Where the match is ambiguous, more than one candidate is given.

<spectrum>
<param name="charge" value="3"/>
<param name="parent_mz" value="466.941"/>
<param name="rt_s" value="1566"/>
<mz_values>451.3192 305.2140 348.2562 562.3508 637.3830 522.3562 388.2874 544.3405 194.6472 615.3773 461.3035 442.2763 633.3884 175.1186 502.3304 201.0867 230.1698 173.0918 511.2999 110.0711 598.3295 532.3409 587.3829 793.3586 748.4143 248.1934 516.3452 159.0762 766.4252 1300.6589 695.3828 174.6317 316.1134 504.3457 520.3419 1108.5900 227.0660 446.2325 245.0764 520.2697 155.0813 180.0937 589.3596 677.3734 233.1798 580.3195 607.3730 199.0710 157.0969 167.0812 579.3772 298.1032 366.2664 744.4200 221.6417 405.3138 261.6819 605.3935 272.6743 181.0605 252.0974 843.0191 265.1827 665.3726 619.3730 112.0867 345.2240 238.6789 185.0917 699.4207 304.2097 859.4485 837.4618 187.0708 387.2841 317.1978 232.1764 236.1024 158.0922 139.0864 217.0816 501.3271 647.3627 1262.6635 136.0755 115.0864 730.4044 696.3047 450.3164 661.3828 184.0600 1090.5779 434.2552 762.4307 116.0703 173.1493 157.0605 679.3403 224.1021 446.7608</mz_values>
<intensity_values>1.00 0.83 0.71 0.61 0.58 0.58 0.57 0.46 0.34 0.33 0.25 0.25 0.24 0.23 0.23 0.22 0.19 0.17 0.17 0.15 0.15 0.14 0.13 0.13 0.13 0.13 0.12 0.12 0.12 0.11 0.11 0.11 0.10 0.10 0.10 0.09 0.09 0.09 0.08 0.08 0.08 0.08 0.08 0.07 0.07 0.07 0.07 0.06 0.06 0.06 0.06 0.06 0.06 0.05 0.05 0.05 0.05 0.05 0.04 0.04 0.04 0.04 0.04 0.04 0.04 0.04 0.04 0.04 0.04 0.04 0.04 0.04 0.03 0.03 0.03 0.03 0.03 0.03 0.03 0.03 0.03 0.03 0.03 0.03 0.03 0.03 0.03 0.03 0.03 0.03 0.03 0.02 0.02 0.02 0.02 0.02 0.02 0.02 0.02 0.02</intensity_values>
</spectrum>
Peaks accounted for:
451.32: y1
522.36: y2
261.68: y2²⁺
637.38: y3
766.43: y4
633.39: b3
762.43: b4
504.35: y2-H2O
619.37: y3-H2O
748.41: y4-H2O
615.38: b3-H2O
744.42: b4-H2O
859.45: b5-H2O
605.39: a3
298.10: internal EDA-H2O
316.11: internal EDA
305.21: tag ion
Sequence: (+304.21)-QISEDAK(+304.21)
Estimated probability: 0.90
Competing matches: nothing close
PTMs: a TMTpro tag on the N-terminus and a TMTpro tag on K7
Matched intensity: 34%
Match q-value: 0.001
Protein's organism: Rattus norvegicus

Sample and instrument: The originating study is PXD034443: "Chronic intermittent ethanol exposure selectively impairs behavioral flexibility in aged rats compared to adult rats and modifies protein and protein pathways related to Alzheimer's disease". Sample organism: Rattus norvegicus. The sample: material: hippocampus; time: aged (70 weeks old at start); extract: phosphopeptide enrichment; tmt mix: ethanol gavage and water gavage rats; fraction: 5. Digestion of the proteins employed trypsin. The peptides were measured on Q Exactive HF.